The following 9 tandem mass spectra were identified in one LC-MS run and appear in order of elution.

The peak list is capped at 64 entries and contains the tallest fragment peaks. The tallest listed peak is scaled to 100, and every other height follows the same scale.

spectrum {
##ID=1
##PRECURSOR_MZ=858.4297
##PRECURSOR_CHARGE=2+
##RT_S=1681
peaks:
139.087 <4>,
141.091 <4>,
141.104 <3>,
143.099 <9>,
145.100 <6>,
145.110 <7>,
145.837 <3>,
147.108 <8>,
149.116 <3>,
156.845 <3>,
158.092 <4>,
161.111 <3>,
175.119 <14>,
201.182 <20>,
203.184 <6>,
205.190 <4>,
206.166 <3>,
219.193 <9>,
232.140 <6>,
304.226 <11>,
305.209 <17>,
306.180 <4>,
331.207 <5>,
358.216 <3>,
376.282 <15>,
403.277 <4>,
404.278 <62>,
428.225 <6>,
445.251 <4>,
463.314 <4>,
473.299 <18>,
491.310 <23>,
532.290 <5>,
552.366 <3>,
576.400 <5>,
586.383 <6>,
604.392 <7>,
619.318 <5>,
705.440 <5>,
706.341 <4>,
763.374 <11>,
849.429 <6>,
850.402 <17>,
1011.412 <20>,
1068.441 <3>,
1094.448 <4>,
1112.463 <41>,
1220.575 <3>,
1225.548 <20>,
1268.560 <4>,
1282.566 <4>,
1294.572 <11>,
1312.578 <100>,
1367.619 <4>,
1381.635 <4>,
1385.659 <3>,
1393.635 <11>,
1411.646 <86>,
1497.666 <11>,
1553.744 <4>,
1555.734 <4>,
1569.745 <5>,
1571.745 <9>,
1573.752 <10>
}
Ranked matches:
  [+304.2054]-VSITC[+58.0055]SGSSSNVGR	90%
Neutral mass: 1714.845 Da
Ion assignments: y13 1312.578, b1 404.278, y11 1112.463, b2 491.310, y10 1011.412, y12 1225.548, b2-H2O 473.299, intact tag 305.209, y9 850.402, a1 376.282, y1 175.119, y8 763.374, y13-H2O 1294.572, b3 604.392, b3-H2O 586.383, y2 232.140, y4-NH3 428.225, parent-H2O^2 849.429, y3 331.207, a3 576.400, y6 619.318, b4 705.440, y5 532.290, y11-H2O 1094.448, a2 463.314, y1-NH3 158.092, y4 445.251, b11-H2O 1367.619, y7 706.341, b11 1385.659

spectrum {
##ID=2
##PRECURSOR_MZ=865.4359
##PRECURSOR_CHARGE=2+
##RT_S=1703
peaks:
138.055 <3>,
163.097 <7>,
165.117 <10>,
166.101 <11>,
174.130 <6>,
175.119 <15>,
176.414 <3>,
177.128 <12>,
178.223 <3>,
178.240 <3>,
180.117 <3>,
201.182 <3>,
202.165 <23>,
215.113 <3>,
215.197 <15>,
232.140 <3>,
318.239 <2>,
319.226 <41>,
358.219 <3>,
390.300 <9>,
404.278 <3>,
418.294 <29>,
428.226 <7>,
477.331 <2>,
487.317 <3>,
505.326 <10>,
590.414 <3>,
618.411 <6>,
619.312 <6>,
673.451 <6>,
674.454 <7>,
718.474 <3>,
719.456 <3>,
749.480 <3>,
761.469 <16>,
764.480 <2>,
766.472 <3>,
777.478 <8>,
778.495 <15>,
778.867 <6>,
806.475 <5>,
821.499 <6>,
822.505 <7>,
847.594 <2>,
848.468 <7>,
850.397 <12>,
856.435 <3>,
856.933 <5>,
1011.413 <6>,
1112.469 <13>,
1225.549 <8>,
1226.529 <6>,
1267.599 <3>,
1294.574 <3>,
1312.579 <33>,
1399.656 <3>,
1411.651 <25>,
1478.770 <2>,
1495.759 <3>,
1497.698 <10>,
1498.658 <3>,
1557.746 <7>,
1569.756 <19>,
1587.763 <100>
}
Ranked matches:
  [+304.2054]-ISITC[+58.0055]SGSSSNVGR	90%
Taxon: Bos taurus; Neutral mass: 1728.857 Da
Ion assignments: y13 1312.579, b1 418.294, y1 175.119, y11 1112.469, y9 850.397, b2 505.326, a1 390.300, y12 1225.549, y4-NH3 428.226, y10 1011.413, y6 619.312, b3 618.411, parent-NH3^2 856.933, b11 1399.656, b4 719.456, y2 232.140, a3 590.414, b10-H2O 1267.599, parent-H2O^2 856.435, y2-NH3 215.113, b2-H2O 487.317, y13-H2O 1294.574, a2 477.331

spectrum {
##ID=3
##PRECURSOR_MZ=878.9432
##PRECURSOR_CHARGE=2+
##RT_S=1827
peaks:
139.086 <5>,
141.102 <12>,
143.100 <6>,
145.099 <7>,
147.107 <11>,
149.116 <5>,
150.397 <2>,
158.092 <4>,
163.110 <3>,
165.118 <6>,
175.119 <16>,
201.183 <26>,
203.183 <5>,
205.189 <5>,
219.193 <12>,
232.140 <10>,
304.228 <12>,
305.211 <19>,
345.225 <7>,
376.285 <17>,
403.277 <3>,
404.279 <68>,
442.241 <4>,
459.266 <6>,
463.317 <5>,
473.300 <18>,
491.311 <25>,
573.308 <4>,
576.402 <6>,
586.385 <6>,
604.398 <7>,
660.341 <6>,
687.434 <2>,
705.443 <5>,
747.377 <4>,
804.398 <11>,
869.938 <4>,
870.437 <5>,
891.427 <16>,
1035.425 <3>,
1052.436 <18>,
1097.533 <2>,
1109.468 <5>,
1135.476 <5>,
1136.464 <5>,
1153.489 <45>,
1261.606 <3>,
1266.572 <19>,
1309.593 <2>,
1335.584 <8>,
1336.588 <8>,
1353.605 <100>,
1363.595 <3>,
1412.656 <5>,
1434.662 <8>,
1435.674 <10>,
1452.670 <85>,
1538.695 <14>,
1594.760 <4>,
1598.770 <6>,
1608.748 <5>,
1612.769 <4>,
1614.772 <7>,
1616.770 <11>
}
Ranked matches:
  [+304.2054]-VSITC[+58.0055]SGSSNNIGR	90%
Neutral mass: 1755.872 Da
Ion assignments: y13 1353.605, b1 404.279, y11 1153.489, b2 491.311, intact tag 305.211, y12 1266.572, b2-H2O 473.300, y10 1052.436, a1 376.285, y9 891.427, y1 175.119, y8 804.398, y2 232.140, y13-NH3 1336.588, y13-H2O 1335.584, b3 604.398, y3 345.225, b3-H2O 586.385, y4 459.266, a3 576.402, y6 660.341, parent-NH3^2 870.437, y11-H2O 1135.476, a2 463.317, b4 705.443, b11 1412.656, y11-NH3 1136.464, y5 573.308, y4-NH3 442.241, y7 747.377, y1-NH3 158.092, parent-H2O^2 869.938, y10-NH3 1035.425, b4-H2O 687.434, b8 1097.533

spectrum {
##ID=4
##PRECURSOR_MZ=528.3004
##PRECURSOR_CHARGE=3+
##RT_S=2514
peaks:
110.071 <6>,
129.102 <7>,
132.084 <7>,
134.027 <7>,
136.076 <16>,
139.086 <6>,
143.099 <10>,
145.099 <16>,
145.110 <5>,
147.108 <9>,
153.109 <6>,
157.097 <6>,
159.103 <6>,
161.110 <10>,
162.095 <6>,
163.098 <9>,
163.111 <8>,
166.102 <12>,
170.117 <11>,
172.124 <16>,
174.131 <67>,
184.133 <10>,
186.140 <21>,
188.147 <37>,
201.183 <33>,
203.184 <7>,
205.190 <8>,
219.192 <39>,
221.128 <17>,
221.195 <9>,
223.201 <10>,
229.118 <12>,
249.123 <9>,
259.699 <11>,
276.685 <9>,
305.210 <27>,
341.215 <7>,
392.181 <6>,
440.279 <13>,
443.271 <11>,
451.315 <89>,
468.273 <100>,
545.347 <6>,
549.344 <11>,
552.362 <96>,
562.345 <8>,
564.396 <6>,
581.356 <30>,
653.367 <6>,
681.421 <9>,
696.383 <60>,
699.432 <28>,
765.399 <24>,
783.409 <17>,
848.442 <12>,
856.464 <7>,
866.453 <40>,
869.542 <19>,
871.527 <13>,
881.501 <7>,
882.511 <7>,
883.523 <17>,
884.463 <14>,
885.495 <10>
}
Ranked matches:
  [iTRAQ8plex]-YLDSTFTK[iTRAQ8plex]	99%
Mods: an iTRAQ 8-plex tag on the N-terminus and an iTRAQ 8-plex tag on K8; Theoretical neutral mass: 1581.8864 Da; Taxon: Bos taurus; Neutral mass: 1581.879 Da
Ion assignments: b1 468.273, y2 552.362, y1 451.315, b3 696.383, b5-H2O 866.453, b2 581.356, y3 699.432, intact tag 305.210, b4-H2O 765.399, int. TF-CO 221.128, b4 783.409, imm(Y) 136.076, b5 884.463, a1 440.279, int. LD 229.118, y2^2 276.685, int. TF 249.123, y3-H2O 681.421, y3-H2O^2 341.215, a5 856.464

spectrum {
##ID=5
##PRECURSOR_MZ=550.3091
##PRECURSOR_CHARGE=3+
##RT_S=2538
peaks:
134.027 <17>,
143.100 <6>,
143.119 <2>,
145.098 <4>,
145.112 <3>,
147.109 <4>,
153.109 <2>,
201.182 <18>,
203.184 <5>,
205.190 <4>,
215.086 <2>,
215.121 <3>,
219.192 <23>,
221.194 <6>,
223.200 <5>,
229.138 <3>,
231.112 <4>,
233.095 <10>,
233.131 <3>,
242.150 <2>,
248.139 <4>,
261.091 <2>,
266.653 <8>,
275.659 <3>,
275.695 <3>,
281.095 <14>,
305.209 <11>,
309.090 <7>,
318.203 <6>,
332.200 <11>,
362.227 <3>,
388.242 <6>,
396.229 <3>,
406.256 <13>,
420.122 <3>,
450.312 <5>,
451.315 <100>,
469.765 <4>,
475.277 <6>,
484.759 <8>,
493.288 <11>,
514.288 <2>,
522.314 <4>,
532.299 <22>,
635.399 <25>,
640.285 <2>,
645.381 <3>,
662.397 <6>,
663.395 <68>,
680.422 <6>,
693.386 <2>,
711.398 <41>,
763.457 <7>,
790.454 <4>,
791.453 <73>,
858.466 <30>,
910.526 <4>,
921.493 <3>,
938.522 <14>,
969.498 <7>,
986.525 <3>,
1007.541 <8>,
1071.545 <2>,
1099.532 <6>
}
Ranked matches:
  [+304.2054]-TSGIQFC[+58.0055]VK[+304.2054]	90%
Taxon: Bos taurus; Neutral mass: 1647.905 Da
Ion assignments: y1 451.315, b5 791.453, b4 663.395, y3 711.398, y4 858.466, a4 635.399, b3-H2O 532.299, b6 938.522, int. FC[+58.0055]-CO 281.095, b1 406.256, b2 493.288, intact tag 305.209, int. C[+58.0055]V-CO 233.095, y5-NH3 969.498, int. FC[+58.0055] 309.090, a5 763.457, b2-H2O 475.277, b7 1099.532, a3 522.314, a6 910.526, b4-H2O 645.381, y2^2 275.695, b6-NH3 921.493, y5 986.525, y3-H2O 693.386, a7 1071.545, int. IQ 242.150, int. C[+58.0055]V 261.091

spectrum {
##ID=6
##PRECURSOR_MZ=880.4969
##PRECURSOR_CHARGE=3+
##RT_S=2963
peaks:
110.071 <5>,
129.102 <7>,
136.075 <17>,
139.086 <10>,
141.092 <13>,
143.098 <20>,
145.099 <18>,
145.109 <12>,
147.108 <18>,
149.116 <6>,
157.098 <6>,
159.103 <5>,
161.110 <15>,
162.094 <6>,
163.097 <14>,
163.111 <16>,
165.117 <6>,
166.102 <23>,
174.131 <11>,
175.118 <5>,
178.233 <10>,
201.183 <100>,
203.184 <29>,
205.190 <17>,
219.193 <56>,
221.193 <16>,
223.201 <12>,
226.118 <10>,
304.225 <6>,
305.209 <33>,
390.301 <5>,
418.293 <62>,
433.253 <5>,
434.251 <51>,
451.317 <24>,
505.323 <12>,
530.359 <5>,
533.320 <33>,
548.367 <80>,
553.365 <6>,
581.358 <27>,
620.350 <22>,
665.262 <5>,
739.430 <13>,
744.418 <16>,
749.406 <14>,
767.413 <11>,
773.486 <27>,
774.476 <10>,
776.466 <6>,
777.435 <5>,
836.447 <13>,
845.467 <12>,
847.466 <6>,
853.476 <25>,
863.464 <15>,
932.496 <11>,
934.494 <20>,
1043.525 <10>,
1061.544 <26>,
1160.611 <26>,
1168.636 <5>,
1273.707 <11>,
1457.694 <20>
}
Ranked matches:
  [+304.2054]-LYYTSEVIK[+304.2054]C[+58.0055]PQPK[+304.2054]	90%
Taxon: Bos taurus; Neutral mass: 2638.469 Da
Ion assignments: y2 548.367, b1 418.293, intact tag 305.209, y4 773.486, b2 581.358, b7 1160.611, b6 1061.544, y1 451.317, y5 934.494, imm(Y) 136.075, b3 744.418, b4 845.467, b8 1273.707, b5 932.496, b6-H2O 1043.525, a2 553.365, a1 390.301, y2-H2O 530.359

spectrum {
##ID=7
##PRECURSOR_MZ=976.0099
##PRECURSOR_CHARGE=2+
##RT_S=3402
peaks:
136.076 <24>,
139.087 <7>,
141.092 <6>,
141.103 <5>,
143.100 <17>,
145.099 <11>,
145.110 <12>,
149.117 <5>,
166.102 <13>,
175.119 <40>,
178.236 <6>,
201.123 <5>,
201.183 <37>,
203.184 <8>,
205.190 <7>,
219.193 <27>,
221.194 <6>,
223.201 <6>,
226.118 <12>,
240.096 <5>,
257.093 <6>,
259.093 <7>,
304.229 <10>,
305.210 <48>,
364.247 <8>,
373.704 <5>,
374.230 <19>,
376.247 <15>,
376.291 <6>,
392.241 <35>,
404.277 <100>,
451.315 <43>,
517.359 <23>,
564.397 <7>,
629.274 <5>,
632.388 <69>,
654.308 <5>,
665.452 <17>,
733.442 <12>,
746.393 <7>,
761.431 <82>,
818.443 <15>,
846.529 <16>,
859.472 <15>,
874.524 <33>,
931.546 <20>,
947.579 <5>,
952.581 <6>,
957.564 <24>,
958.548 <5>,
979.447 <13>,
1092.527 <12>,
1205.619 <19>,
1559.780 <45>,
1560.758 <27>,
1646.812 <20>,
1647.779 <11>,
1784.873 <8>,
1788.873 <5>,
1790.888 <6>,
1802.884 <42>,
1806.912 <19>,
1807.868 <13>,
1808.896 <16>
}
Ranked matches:
  [+304.2054]-SPQELLC[+58.0055]GASLISDR	90%
Taxon: Bos taurus; Neutral mass: 1950.005 Da
Ion assignments: intact tag 305.210, y14 1559.780, y1 175.119, b1 392.241, y11 1205.619, y8 818.443, b5 859.472, y9 979.447, y10 1092.527, a1 364.247, b4 746.393

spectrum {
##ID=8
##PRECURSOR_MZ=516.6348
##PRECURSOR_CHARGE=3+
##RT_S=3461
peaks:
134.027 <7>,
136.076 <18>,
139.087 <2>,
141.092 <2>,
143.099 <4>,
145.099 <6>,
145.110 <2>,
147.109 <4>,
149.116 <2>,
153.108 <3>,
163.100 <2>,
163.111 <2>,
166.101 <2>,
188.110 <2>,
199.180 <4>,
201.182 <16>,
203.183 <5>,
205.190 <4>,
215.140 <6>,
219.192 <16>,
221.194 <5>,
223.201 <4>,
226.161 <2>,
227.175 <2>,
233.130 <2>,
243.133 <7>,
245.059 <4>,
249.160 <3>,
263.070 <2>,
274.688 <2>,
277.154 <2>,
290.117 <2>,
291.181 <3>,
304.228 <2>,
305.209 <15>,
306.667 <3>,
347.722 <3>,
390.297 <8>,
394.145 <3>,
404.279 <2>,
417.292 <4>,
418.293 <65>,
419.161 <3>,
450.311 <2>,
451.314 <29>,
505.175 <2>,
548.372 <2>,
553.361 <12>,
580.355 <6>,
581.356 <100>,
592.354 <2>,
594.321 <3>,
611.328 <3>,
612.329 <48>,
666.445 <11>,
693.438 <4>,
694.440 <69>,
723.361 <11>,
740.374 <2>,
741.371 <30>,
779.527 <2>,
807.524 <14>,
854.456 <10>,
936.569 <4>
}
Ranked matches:
  [+304.2054]-IYLLEC[+58.0055]K[+304.2054]	90%
Taxon: Bos taurus; Neutral mass: 1546.883 Da
Ion assignments: b2 581.356, b3 694.440, b1 418.293, y2 612.329, y3 741.371, y1 451.314, imm(Y) 136.076, intact tag 305.209, b4 807.524, a2 553.361, y3-H2O 723.361, a3 666.445, y4 854.456, a1 390.297, int. LE 243.133, int. LE-CO 215.140, b5 936.569, int. LL-CO 199.180, y2^2 306.667, int. YL-CO 249.160, y2-H2O 594.321, int. LL 227.175, a4 779.527, int. YL 277.154, y1^2 226.161

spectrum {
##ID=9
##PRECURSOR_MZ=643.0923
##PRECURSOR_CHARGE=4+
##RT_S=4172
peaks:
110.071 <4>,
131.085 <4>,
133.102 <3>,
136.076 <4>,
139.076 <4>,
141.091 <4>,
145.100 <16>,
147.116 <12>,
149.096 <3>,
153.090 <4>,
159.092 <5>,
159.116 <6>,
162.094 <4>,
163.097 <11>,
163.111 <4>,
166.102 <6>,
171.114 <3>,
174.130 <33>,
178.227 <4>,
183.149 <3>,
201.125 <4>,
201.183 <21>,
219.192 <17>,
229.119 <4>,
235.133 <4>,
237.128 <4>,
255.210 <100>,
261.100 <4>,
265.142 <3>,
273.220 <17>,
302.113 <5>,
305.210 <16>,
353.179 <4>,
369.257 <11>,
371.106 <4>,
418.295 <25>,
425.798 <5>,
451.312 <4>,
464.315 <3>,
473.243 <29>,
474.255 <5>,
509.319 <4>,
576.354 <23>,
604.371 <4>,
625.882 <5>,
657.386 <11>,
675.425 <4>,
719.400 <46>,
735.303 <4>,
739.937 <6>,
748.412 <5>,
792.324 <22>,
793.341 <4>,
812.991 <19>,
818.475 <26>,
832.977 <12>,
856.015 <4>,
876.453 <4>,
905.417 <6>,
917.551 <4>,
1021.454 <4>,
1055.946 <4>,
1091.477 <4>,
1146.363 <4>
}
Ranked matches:
  [+304.2054]-IWDVVEK[+304.2054]ADIGC[+58.0055]TPGSGR	90%
Taxon: Bos taurus; Neutral mass: 2568.340 Da
Ion assignments: b3 719.400, y5 473.243, b4 818.475, b1 418.295, y8 792.324, intact tag 305.210, b9^2 832.977, y9 905.417, b7^2 739.937, int. EK[+304.2054]AD 748.412, imm(W) 159.092, y11 1091.477, y7 735.303, y14^2 876.453, y5^2 237.128, b2 604.371, b5 917.551

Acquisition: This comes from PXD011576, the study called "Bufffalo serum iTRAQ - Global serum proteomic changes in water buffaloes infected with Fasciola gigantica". The sample was obtained from Bos taurus. Experimental condition: material: serum; extract: abundant protein depletion (ProteoMiner), tryptic peptides. Peptides were produced with trypsin as the protease. Setup: LTQ Orbitrap, HCD.